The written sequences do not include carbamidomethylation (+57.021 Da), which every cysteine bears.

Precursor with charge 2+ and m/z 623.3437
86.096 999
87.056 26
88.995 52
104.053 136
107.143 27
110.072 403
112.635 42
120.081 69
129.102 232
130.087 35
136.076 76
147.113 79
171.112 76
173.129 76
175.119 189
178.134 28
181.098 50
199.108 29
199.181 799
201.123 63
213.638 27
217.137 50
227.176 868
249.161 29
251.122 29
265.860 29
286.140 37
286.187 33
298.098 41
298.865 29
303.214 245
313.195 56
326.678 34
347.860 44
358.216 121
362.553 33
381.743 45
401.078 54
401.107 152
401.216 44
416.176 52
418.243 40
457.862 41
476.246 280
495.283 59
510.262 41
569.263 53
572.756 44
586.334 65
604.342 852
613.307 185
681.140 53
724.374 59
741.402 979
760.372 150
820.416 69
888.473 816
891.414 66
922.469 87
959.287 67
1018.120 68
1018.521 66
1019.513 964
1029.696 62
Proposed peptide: LLMFHSVDRK - almost certain, 99%
PTMs: none; Precursor error: +2.3 ppm; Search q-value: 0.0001; Species: Schistosoma mansoni; Precursor neutral mass: 1244.673 Da; Stretches of unproven order: S6-V7
Interpreted peaks: imm L/I 86.096; imm M 104.053; imm H 110.072; imm F 120.081; y1-H2O 129.102; y1-NH3 130.087; y1 147.113; a2 199.181; b2 227.176; y2-NH3 286.187; y2 303.214; b3 358.216; y3-NH3 401.216; int MFH 416.176; y3 418.243; y8++ 510.262; y5-H2O 586.334; y5 604.342; y6-NH3 724.374; y6 741.402; y7 888.473; y8 1019.513

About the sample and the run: The sample was prepared from Schistosoma mansoni. Conditions of this sample: material: esophageal fragment; time: adult, 45 days after mouse infection. Protein cleavage by trypsin.